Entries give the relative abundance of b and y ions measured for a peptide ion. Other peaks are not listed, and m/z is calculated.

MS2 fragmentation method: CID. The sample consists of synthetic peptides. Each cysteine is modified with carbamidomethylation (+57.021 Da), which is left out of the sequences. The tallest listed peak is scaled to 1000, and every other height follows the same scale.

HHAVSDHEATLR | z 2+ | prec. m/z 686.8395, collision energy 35
(275.125, 272) b(2)
(346.162, 21) b(3)
(389.251, 23) y(3)
(445.231, 40) b(4)
(460.288, 37) y(4)
(532.263, 20) b(5)
(549.781, 7) y(10)^2+
(589.330, 14) y(5)
(618.310, 1000) y(11)^2+
(647.290, 162) b(6)
(726.389, 222) y(6)
(784.349, 16) b(7)
(841.416, 41) y(7)
(913.391, 29) b(8)
(928.448, 214) y(8)
(1027.517, 171) y(9)
(1085.476, 7) b(10)
(1098.554, 708) y(10)
(1198.560, 9) b(11)
(1235.613, 37) y(11)

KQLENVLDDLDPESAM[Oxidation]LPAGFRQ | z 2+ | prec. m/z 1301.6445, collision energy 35
(370.245, 2) b(3)
(450.246, 8) y(3)
(499.287, 18) b(4)
(507.267, 23) y(4)
(578.305, 11) y(5)
(613.330, 10) b(5)
(642.328, 6) b(11)^2+
(660.324, 6) y(12)^2+
(675.357, 257) y(6)
(690.854, 1) b(12)^2+
(712.399, 47) b(6)
(755.375, 2) b(13)^2+
(774.380, 1) y(14)^2+
(788.441, 79) y(7)
(825.483, 61) b(7)
(889.407, 5) y(16)^2+
(935.477, 45) y(8)
(940.510, 225) b(8)
(945.949, 1) y(17)^2+
(964.469, 1) b(17)^2+
(995.483, 2) y(18)^2+
(1006.514, 41) y(9)
(1048.514, 3) b(19)^2+
(1052.504, 3) y(19)^2+
(1055.537, 187) b(9)
(1093.546, 120) y(10)
(1150.559, 17) b(21)^2+
(1168.621, 104) b(10)
(1173.568, 27) y(21)^2+
(1222.589, 11) y(11)
(1237.597, 50) y(22)^2+
(1283.648, 789) b(11)
(1319.641, 1000) y(12)
(1380.701, 3) b(12)
(1434.668, 112) y(13)
(1509.743, 57) b(13)
(1547.752, 133) y(14)
(1596.775, 18) b(14)
(1662.779, 151) y(15)
(1667.812, 29) b(15)
(1777.806, 65) y(16)
(1814.848, 18) b(16)
(1890.890, 55) y(17)
(1927.932, 67) b(17)
(1989.959, 11) y(18)

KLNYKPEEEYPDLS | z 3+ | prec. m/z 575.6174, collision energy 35
(219.134, 14) y(2)
(242.186, 3) b(2)
(260.150, 1) b(4)^2+
(324.197, 1) b(5)^2+
(334.161, 2) y(3)
(356.229, 7) b(3)
(431.214, 25) y(4)
(437.245, 5) b(7)^2+
(501.766, 5) b(8)^2+
(519.293, 24) b(4)
(566.288, 81) b(9)^2+
(594.277, 4) y(5)
(647.819, 355) b(10)^2+
(685.312, 4) y(11)^2+
(696.346, 14) b(11)^2+
(723.320, 3) y(6)
(742.333, 3) y(12)^2+
(744.440, 4) b(6)
(753.859, 589) b(12)^2+
(798.875, 7) y(13)^2+
(810.401, 1000) b(13)^2+
(852.362, 3) y(7)
(873.483, 2) b(7)
(1002.525, 1) b(8)
(1078.458, 1) y(9)
(1131.568, 1) b(9)
(1294.631, 1) b(10)

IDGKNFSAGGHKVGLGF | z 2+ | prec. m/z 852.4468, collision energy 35
(286.140, 3) b(3)
(336.192, 3) y(3)
(393.213, 10) y(4)
(414.235, 11) b(4)
(417.211, 2) b(8)^2+
(436.243, 2) y(9)^2+
(474.233, 9) b(10)^2+
(492.282, 42) y(5)
(515.277, 5) y(11)^2+
(528.278, 36) b(5)
(542.762, 37) b(11)^2+
(588.812, 9) y(12)^2+
(606.810, 18) b(12)^2+
(620.377, 94) y(6)
(645.833, 38) y(13)^2+
(656.344, 128) b(13)^2+
(675.346, 88) b(6)
(684.855, 77) b(14)^2+
(709.881, 18) y(14)^2+
(738.391, 1000) y(15)^2+
(741.397, 276) b(15)^2+
(757.436, 47) y(7)
(762.378, 28) b(7)
(769.907, 92) b(16)^2+
(795.905, 76) y(16)^2+
(814.457, 45) y(8)
(833.415, 33) b(8)
(871.478, 96) y(9)
(890.437, 18) b(9)
(942.516, 81) y(10)
(947.458, 21) b(10)
(1029.548, 144) y(11)
(1084.517, 80) b(11)
(1176.616, 92) y(12)
(1212.612, 82) b(12)
(1290.659, 99) y(13)
(1311.680, 27) b(13)
(1368.702, 7) b(14)
(1418.754, 1) y(14)
(1475.775, 3) y(15)
(1481.786, 1) b(15)
(1538.807, 1) b(16)
(1590.802, 1) y(16)

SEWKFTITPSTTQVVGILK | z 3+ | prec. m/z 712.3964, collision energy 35
(217.082, 22) b(2)
(260.197, 101) y(2)
(265.189, 1) y(5)^2+
(266.132, 3) b(4)^2+
(373.281, 51) y(3)
(378.753, 7) y(7)^2+
(390.190, 7) b(6)^2+
(403.161, 31) b(3)
(429.276, 38) y(8)^2+
(430.302, 265) y(4)
(446.732, 18) b(7)^2+
(479.800, 38) y(9)^2+
(497.256, 122) b(8)^2+
(523.316, 32) y(10)^2+
(529.371, 203) y(5)
(531.256, 40) b(4)
(545.782, 17) b(9)^2+
(571.843, 1000) y(11)^2+
(589.298, 31) b(10)^2+
(622.366, 561) y(12)^2+
(628.439, 191) y(6)
(639.822, 31) b(11)^2+
(678.325, 51) b(5)
(690.346, 70) b(12)^2+
(729.432, 7) y(14)^2+
(754.375, 60) b(13)^2+
(756.498, 181) y(7)
(779.372, 64) b(6)
(803.909, 177) b(14)^2+
(853.443, 183) b(15)^2+
(857.545, 153) y(8)
(867.014, 26) y(16)^2+
(881.954, 58) b(16)^2+
(892.456, 286) b(7)
(938.496, 335) b(17)^2+
(958.593, 85) y(9)
(960.054, 126) y(17)^2+
(993.504, 753) b(8)
(1045.625, 43) y(10)
(1090.557, 1) b(9)
(1142.678, 272) y(11)
(1177.589, 24) b(10)
(1243.726, 11) y(12)
(1278.636, 9) b(11)
(1379.684, 10) b(12)
(1457.857, 1) y(14)
(1705.880, 1) b(15)

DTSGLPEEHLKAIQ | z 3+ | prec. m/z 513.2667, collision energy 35
(147.076, 4) y(1)
(217.082, 147) b(2)
(230.150, 1) y(4)^2+
(260.160, 4) y(2)
(304.114, 8) b(3)
(331.198, 4) y(3)
(355.221, 15) y(6)^2+
(361.135, 9) b(4)
(419.743, 43) y(7)^2+
(459.293, 9) y(4)
(474.219, 62) b(5)
(484.264, 7) y(8)^2+
(532.790, 420) y(9)^2+
(540.254, 15) b(10)^2+
(571.272, 2) b(6)
(572.377, 8) y(5)
(589.332, 91) y(10)^2+
(604.301, 4) b(11)^2+
(617.843, 290) y(11)^2+
(639.820, 4) b(12)^2+
(661.359, 1000) y(12)^2+
(696.362, 26) b(13)^2+
(700.315, 3) b(7)
(709.436, 4) y(6)
(711.883, 3) y(13)^2+
(829.357, 2) b(8)
(838.478, 2) y(7)
(967.521, 1) y(8)
(1064.573, 1) y(9)
(1177.658, 1) y(10)